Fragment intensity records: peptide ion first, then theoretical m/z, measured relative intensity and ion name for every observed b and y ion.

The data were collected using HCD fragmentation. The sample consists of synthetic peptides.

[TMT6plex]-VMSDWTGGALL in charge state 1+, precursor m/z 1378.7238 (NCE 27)
329.24[210] <b1>
460.28[200] <b2>
547.31[130] <b3>
662.34[1000] <b4>
848.42[440] <b5>
949.47[590] <b6>
1006.49[190] <b7>
1050.49[30] <y10>
1063.51[300] <b8>
1134.55[950] <b9>
1247.63[910] <b10>

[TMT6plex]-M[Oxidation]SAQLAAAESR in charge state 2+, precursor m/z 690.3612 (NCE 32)
175.12[220] <y1>
262.15[1000] <y2>
377.21[160] <b1>
391.19[30] <y3>
462.23[50] <y4>
464.24[50] <b2>
533.27[80] <y5>
535.27[50] <b3>
604.30[120] <y6>
663.33[110] <b4>
717.39[100] <y7>
776.42[100] <b5>
845.45[100] <y8>
847.45[100] <b6>
916.48[250] <y9>
918.49[90] <b7>
989.53[70] <b8>
1003.52[330] <y10>
1118.57[180] <b9>
1205.60[30] <b10>

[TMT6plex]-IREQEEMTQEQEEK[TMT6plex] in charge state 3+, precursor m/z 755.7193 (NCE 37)
250.18[81] <b2²⁺>
343.25[93] <b1>
376.28[954] <y1>
378.73[70] <b4²⁺>
443.25[314] <b5²⁺>
505.32[884] <y2>
507.77[1000] <b6²⁺>
573.29[512] <b7²⁺>
623.82[314] <b8²⁺>
634.36[791] <y3>
687.85[604] <b9²⁺>
752.37[593] <b10²⁺>
762.42[640] <y4>
816.40[209] <b11²⁺>
880.92[116] <b12²⁺>
885.50[128] <b5>
891.46[604] <y5>
1014.54[419] <b6>
1019.52[244] <y6>
1145.58[198] <b7>
1246.63[151] <b8>
1374.69[140] <b9>
1503.73[151] <b10>

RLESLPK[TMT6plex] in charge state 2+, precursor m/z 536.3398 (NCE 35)
270.19[60] <b2>
376.28[310] <y1>
399.24[250] <b3>
473.33[920] <y2>
486.27[90] <b4>
586.41[110] <y3>
599.35[150] <b5>
673.44[290] <y4>
696.40[40] <b6>
802.49[180] <y5>
915.57[1000] <y6>